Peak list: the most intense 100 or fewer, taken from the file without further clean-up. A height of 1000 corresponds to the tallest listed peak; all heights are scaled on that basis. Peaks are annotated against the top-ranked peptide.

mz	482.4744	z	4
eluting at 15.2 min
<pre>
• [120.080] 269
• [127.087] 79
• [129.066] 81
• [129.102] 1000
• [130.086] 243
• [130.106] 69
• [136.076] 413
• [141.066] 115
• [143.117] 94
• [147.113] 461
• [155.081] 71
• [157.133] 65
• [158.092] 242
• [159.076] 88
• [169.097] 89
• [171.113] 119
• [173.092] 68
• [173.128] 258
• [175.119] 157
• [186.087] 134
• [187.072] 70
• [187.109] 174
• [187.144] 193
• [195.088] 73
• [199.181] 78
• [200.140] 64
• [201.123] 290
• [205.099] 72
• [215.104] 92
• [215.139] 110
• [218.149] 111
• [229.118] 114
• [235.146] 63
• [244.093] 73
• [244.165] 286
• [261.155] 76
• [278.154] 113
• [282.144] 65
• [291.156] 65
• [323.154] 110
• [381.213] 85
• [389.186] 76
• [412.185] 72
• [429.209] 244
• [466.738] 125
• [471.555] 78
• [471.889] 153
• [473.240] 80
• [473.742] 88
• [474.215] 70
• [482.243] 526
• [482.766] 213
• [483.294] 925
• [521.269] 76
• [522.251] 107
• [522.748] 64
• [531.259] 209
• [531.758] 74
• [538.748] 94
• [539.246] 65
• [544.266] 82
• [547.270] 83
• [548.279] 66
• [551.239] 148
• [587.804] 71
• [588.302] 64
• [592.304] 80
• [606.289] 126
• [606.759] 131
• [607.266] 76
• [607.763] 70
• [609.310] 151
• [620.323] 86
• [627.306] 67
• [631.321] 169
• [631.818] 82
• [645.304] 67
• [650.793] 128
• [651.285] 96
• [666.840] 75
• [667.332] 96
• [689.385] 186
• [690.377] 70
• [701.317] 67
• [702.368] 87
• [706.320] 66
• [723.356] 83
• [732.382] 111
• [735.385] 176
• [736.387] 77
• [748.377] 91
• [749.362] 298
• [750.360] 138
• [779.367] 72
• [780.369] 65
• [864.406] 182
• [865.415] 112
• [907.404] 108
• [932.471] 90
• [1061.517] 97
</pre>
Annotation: y1 +K 147.113, y2 +M 278.154, y5 +THE 645.304, y5^2 323.154, y7 +FD 907.404, y9^2 +GH 551.239, y11^2 +AQ 650.793, y12^2 +T 701.317, b4 429.209, b4^2 215.104, b6 +PT 627.306, y1-H2O 129.102, y1-NH3 130.086, y3-H2O 389.186, y10-NH3^2 606.759, b2-H2O^2 120.080, b4-NH3 412.185, b6-H2O 609.310, y1-H2O M+1 130.106, y10-NH3^2 M+1 607.266, y10-NH3^2 M+2 607.763
Plausible peptides:
1. KQDGPTAQGHFDTHEMK, probability 99%
Mods: none
Calculated monoisotopic mass: 1925.8690 Da
Bond coverage: 8 of 16
Precursor neutral mass: 1925.868 Da
Peptide ends: one end was not made by the enzyme
Order not fixed by the main ion series: K1-G4, A7-Q8, G9-H10, F11-D12, T13-E15

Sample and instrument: The peptides result from digestion with trypsin. Instrument used: Q Exactive HF. Fragmentation used: HCD.